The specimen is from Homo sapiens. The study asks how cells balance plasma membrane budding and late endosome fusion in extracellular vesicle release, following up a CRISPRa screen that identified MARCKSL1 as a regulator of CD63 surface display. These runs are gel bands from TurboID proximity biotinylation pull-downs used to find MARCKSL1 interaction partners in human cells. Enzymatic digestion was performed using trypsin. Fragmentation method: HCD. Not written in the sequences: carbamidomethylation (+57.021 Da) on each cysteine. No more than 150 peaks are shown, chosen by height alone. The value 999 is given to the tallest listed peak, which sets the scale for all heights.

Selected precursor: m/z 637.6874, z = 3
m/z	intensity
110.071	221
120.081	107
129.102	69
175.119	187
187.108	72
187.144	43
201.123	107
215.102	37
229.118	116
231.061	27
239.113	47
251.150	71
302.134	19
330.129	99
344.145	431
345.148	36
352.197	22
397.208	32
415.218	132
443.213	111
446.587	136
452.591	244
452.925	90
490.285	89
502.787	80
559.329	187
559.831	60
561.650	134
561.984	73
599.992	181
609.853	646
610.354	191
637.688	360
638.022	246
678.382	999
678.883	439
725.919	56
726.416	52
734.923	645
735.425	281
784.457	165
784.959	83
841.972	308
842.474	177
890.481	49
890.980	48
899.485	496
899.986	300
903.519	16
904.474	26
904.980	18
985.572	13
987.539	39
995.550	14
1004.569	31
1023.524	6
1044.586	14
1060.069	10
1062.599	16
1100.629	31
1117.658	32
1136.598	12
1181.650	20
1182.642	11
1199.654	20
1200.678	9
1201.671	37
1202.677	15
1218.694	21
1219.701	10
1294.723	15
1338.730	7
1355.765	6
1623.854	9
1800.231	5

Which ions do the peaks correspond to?
110.071 immonium H
175.119 y1
187.108 internal DV-28
201.123 a2
215.102 internal DV
229.118 b2
231.061 internal DD
239.113 internal HT
251.150 internal LH
330.129 internal DDV
344.145 b3
345.148 b3+i
352.197 internal LHT
415.218 a4
443.213 b4
502.787 y9^2
559.329 y10^2
559.831 y10^2+i
561.650 y15^3
561.984 y15^3+i
599.992 y16^3
609.853 y11^2
610.354 y11^2+i
637.688 prec^3
638.022 prec^3+i
678.382 y12^2
678.883 y12^2+i
725.919 y13-18^2
726.416 y13-18^2+i
734.923 y13^2
735.425 y13^2+i
784.457 y14^2
784.959 y14^2+i
841.972 y15^2
842.474 y15^2+i
890.481 y16-18^2
890.980 y16-18^2+i
899.485 y16^2
899.986 y16^2+i
903.519 y8
987.539 y9-17
1004.569 y9
1100.629 y10-17
1117.658 y10
1136.598 b11
1200.678 y11-18
1201.671 y11-17
1202.677 y11-17+i
1218.694 y11
1219.701 y11+i
1338.730 y12-17
1355.765 y12

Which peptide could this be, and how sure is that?
#1 IDDVLHTLTGAMSLLRR: confident, 99%